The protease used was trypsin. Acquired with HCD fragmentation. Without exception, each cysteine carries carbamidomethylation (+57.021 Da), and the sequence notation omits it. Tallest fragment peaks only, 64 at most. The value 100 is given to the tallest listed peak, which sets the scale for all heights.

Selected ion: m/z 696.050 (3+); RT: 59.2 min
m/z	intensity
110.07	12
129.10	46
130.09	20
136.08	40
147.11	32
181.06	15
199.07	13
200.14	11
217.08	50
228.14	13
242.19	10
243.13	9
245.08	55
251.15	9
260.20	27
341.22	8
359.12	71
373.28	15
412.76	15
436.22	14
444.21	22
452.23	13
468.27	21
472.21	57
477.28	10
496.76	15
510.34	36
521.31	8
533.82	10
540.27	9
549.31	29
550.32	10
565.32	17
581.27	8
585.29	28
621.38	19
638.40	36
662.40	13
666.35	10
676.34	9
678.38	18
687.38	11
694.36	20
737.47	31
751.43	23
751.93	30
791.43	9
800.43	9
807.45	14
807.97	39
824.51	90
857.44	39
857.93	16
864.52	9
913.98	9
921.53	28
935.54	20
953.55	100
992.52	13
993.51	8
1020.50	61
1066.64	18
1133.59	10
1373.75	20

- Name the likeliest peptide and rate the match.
  DENLLKSGYIESVQHILK (99%)

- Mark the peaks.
  953.55 y(8)+; 824.51 y(7)+; 359.12 b(3)+; 1020.50 b(9)+; 472.21 b(4)+; 245.08 b(2)+; 217.08 a(2)+; 129.10 y(1)-H2O+; 136.08 imm(Y); 807.97 y(14)++; 857.44 b(8)+; 638.40 y(5)+; 510.34 y(4)+; 147.11 y(1)+; 737.47 y(6)+; 751.93 y(13)++ 13C; 585.29 b(5)+; 921.53 y(16)++; 260.20 y(2)+; 751.43 y(13)++; 444.21 a(4)+; 468.27 y(8)-H2O++; 935.54 y(8)-H2O+; 1373.75 y(12)+; 130.09 y(1)-NH3+; 621.38 y(5)-NH3+; 678.38 y(12)-H2O++; 1066.64 y(9)+; 373.28 y(3)+; 412.76 y(7)++; 436.22 KSGY internal; 228.14 NL internal; 452.23 SVQH internal; 110.07 imm(H); 200.14 NL-CO internal; 687.38 y(12)++; 533.82 y(9)++; 1133.59 b(10)+; 242.19 y(2)-H2O+; 477.28 y(8)++; 243.13 IE internal; 251.15 HI internal; 913.98 b(16)++; 864.52 y(15)++; 341.22 NLL internal

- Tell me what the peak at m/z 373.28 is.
  Identity of m/z 373.28: y(3)+ - the last 3 residues (ILK), charge 1+.

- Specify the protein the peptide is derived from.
  Mitochondrial genome maintenance exonuclease 1 (MGME1, Q9BQP7), residues 197 to 214.

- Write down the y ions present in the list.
  y1, y2, y3, y4, y5, y6, y7, y8, y9, y12, y13, y14, y15 and y16.

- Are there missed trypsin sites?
  The chain stayed uncut after K6, which makes 1.